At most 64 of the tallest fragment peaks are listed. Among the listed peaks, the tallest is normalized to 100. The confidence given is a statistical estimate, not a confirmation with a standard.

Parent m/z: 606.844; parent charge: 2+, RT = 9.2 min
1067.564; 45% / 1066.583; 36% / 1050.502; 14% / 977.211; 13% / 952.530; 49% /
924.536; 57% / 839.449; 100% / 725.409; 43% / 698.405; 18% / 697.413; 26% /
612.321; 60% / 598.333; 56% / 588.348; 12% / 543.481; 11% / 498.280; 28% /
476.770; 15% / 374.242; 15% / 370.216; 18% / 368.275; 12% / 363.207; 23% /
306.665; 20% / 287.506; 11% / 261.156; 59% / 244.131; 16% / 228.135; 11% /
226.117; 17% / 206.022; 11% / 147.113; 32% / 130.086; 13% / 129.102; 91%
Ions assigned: 129.102 (y1-H2O+), 130.086 (y1-NH3+), 147.113 (y1+), 228.135 (int(VQ)), 244.131 (y2-NH3+), 261.156 (y2+), 306.665 (b6++), 363.207 (b7++), 370.216 (b4+), 374.242 (y3+), 476.770 (b9++), 498.280 (b5+), 598.333 (parent-NH3++), 612.321 (b6+), 697.413 (a7+), 725.409 (b7+), 839.449 (b8+), 924.536 (a9+), 952.530 (b9+), 1066.583 (b10+)
Leading candidate: RGGVQNLNLNK
Certainty: 99%
Chemical formula: C50H89N19O16; Calculated monoisotopic mass: 1211.6735 Da; Backbone bonds with an ion: 7 of 10; Protein match: Competence protein TfoX (CPZ25_019325, A0A4P9CCL5); Position in protein: 49-59; Taxon: Eubacterium maltosivorans; Neutral mass: 1211.673 Da

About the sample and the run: Organism(s): Eubacterium maltosivorans. The sample: material: cells; medium: basal medium with 2.5 g/L peptone and 2.5 g/L yeast extract; time: late exponential phase. Peptides were generated by digestion with trypsin. The measurements used Orbitrap Exploris 480 as the mass spectrometer and HCD for fragmentation.